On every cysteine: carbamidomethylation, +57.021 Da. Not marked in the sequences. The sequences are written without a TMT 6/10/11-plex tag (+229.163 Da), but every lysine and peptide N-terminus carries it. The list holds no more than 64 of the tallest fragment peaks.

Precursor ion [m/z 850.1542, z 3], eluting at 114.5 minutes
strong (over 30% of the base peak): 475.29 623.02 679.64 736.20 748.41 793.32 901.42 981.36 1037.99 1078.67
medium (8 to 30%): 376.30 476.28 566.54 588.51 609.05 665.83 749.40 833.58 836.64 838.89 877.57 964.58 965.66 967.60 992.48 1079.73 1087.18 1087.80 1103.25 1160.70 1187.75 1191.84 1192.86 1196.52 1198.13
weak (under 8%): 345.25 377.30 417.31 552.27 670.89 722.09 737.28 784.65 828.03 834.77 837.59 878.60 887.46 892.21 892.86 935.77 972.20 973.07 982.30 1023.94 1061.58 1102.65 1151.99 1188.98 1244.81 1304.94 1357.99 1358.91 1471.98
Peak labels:
345.25 b1
376.30 y1
377.30 y1 M+1
417.31 b3²⁺
475.29 y2
566.54 b6²⁺
588.51 y3
623.02 b7²⁺
679.64 b8²⁺
736.20 b9²⁺
748.41 y4
749.40 y4 M+1
793.32 b10²⁺
833.58 b3
834.77 b3 M+1
836.64 b11²⁺
877.57 y5
878.60 y5 M+1
892.21 b12-H2O²⁺
901.42 b12²⁺
964.58 y6
965.66 y6 M+1
972.20 b13-H2O²⁺
981.36 b13²⁺
1037.99 b14²⁺
1061.58 y7-NH3
1078.67 y7
1079.73 y7 M+1
1087.18 b15²⁺
1102.65 y15²⁺
1191.84 y8
1192.86 y8 M+1
1244.81 b7
1304.94 y9
Best candidate: DMKPSNLLLNSECIVK
ID confidence: secure, 99%
Modified residues: only the fixed ones
Error: +1.4 ppm
Bond coverage: 12 of 15
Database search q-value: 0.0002
Organism: Paratrimastix pyriformis
Order not fixed by the main ion series: M2-K3, P4-N6

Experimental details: The material is from Paratrimastix pyriformis. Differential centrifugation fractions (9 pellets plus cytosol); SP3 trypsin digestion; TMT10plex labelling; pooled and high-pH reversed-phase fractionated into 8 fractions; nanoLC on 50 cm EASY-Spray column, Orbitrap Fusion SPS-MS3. Peptides were generated by digestion with trypsin. MS instrument: Orbitrap Fusion | fragmentation: CID. MS2 resolution: low (0.5 m/z tolerance).